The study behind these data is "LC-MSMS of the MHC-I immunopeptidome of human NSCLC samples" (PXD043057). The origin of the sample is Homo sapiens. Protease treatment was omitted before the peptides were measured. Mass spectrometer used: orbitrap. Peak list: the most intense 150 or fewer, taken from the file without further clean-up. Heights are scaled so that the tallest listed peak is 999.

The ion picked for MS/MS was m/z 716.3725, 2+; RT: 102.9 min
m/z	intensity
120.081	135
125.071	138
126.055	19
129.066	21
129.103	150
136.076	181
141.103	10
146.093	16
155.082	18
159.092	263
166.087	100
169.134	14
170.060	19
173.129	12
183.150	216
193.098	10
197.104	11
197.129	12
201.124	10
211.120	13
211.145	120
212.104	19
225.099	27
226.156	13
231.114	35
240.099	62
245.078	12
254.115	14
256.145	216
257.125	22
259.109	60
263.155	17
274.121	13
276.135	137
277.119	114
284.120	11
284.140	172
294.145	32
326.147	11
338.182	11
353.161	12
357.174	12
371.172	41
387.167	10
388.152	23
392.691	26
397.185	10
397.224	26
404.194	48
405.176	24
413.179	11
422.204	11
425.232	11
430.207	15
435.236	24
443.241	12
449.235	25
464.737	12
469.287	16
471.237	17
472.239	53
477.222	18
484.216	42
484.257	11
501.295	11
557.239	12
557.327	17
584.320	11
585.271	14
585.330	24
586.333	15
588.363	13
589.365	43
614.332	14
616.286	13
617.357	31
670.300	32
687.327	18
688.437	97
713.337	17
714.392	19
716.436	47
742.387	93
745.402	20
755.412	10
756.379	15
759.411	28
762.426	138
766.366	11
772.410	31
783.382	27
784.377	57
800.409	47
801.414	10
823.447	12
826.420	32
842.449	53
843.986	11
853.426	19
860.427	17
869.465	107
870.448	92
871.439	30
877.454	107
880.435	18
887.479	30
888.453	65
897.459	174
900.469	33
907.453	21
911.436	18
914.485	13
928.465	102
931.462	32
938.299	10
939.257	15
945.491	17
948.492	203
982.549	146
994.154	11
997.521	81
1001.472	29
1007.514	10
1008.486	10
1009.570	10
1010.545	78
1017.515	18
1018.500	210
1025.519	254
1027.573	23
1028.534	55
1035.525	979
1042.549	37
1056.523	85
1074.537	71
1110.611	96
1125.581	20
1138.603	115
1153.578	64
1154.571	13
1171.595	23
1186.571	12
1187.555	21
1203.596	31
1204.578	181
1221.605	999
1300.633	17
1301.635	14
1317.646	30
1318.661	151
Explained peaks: 120.081 imm(F), 159.092 imm(W), 166.087 y1, 183.150 a2, 211.145 b2, 256.145 int. PW-CO, 257.125 int. QQ, 274.121 int. WS, 276.135 y2-H2O, 277.119 y2-NH3, 284.140 int. PW, 294.145 y2, 353.161 int. PWS-H2O, 371.172 int. PWS, 397.224 b3, 404.194 y3-H2O, 405.176 y3-NH3, 422.204 y3, 430.207 int. SADR, 449.235 b8++, 469.287 int. RAIQ, 484.257 b4, 557.239 int. PWSAD, 713.337 int. PWSADR, 745.402 y6-NH3, 762.426 y6, 826.420 b7, 860.427 y7-NH3, 869.465 a8, 877.454 y7, 880.435 b8-NH3, 897.459 b8, 931.462 y8-NH3, 948.492 y8, 982.549 a9, 1010.545 b9, 1017.515 y9-H2O, 1018.500 y9-NH3, 1035.525 y9, 1110.611 a10, 1138.603 b10, 1203.596 y10-H2O, 1204.578 y10-NH3, 1221.605 y10, 1318.661 y11
Proposed sequence: LPWSADRAIQQF
Est. probability: 0.99
Other contenders: none in contention
Molecular formula: C66H98N18O18 | Monoisotopic mass: 1430.7306 Da | Matched intensity: 62% | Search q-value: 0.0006 | Measured neutral mass: 1430.730 Da | Order not fixed by the main ion series: none